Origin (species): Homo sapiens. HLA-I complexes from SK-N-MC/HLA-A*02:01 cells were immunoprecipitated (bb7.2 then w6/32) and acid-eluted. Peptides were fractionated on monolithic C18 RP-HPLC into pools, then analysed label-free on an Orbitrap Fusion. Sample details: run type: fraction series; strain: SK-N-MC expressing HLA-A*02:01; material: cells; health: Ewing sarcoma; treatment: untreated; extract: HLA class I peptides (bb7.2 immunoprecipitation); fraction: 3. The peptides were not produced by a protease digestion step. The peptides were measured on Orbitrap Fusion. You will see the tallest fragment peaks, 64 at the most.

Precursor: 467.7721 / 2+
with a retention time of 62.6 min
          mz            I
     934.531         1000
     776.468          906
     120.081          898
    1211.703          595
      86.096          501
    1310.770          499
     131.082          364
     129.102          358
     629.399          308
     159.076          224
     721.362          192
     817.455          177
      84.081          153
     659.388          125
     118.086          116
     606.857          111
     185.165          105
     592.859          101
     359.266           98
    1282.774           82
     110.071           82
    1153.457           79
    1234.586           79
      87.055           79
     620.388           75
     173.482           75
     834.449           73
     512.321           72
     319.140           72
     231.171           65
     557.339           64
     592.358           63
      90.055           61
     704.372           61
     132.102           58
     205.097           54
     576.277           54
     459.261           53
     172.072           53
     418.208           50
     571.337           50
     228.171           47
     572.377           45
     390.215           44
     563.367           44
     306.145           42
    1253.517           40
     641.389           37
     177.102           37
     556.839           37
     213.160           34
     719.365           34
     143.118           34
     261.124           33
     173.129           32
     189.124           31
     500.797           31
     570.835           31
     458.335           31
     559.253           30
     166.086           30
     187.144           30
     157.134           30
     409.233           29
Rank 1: SAFGNVKLV 0.99
Matched intensity: 61%
Cleavages seen: 7 of 8
Protein match: Rho-related BTB domain-containing protein 3 (RHOBTB3, O94955)
Species: Homo sapiens
Precursor neutral mass: 933.530 Da
Fragment ions: 118.086 y1; 231.171 y2; 359.266 y3; 458.335 y4; 572.377 y5; 629.399 y6; 776.468 y7; 159.076 b2; 306.145 b3; 576.277 b6; 704.372 b7; 817.455 b8; 409.233 b8(2+); 213.160 y2-H2O; 559.253 b6-NH3; 131.082 a2; 459.261 p-NH3(2+); 934.531 p; 172.072 internal GN; 177.102 internal FG-CO; 205.097 internal FG; 228.171 internal VK; 319.140 internal FGN; 418.208 internal FGNV; 84.081 imm. K-NH3; 86.096 imm. L/I; 87.055 imm. N; 120.081 imm. F